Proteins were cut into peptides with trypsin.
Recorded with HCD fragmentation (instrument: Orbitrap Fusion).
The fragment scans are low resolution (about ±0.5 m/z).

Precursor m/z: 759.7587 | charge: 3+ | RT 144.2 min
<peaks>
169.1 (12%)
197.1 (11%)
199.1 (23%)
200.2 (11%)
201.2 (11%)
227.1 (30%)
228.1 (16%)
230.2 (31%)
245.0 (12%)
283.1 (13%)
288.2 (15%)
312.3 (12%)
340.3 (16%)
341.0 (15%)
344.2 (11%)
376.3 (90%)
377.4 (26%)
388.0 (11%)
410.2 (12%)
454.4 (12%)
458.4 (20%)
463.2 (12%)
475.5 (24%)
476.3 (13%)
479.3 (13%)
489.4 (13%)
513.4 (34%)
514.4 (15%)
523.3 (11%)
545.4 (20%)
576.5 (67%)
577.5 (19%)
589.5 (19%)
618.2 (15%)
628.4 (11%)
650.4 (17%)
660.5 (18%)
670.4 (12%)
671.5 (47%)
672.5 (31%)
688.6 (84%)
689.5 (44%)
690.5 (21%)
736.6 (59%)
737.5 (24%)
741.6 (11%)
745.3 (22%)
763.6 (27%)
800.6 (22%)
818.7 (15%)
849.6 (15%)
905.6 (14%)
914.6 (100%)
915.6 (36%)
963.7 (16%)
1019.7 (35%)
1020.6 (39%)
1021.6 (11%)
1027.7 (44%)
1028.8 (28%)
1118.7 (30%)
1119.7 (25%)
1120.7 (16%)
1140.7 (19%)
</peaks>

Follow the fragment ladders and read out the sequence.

Precursor neutral mass is 2276.254 Da (m/z 759.7587, charge state 3+).

y ions, from the C-terminus, starting at water plus a proton (19.018):
y1 376.3: +357.3 = K(+229.16)
y2 489.4: +113.1 = L/I
y3 576.5: +87.1 = S
y4 736.6: +160.1 = C(+57.02)
y5 849.6: +113.0 = L/I
y6 963.7: +114.1 = N
Beyond the last y ion, up to the whole peptide (MH+): 1313.6 = a gap (residues unknown)

b ions read from the N-terminal end; the starting point is a proton (1.007):
b2 458.4: +457.4 = a gap that fits D + L/I, or E + V, or M + P, or N + N, after taking off the terminal +229.16 (order open)
b3 589.5: +131.1 = M
b4 688.6: +99.1 = V
b6 914.6: +226.0 = a gap that fits E + P, or L/I + L/I (order open)
b7 1027.7: +113.1 = L/I
b8 1140.7: +113.0 = L/I

The complement of y 963.7 lies 173.9 from b 1140.7: possibly S + S

From these steps alone: [gap 457.4]MV[gap 226.0]LL[gap 173.9]NLC(+57.02)SLK(+229.16). L stands for leucine or isoleucine, which have the same mass.

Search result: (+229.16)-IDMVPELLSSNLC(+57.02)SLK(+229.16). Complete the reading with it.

The gap of 457.4 is (+229.16)-ID, calculated 457.274.
The gap of 226.0 is PE, calculated 226.095.
The gap of 173.9 is SS, calculated 174.064.
Peptide mass: 2276.253 Da (calculated).

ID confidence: 99%
Annotation: 914.6: b6 | 376.3: y1 | 688.6: b4 | 576.5: y3 | 736.6: y4 | 1027.7: b7 | 689.5: b4 M+1 | 915.6: b6 M+1 | 1028.8: b7 M+1 | 377.4: y1 M+1 | 737.5: y4 M+1 | 458.4: b2 | 577.5: y3 M+1 | 589.5: b3 | 1140.7: b8 | 660.5: a4 | 963.7: y6 | 849.6: y5 | 489.4: y2 | 670.4: b4-H2O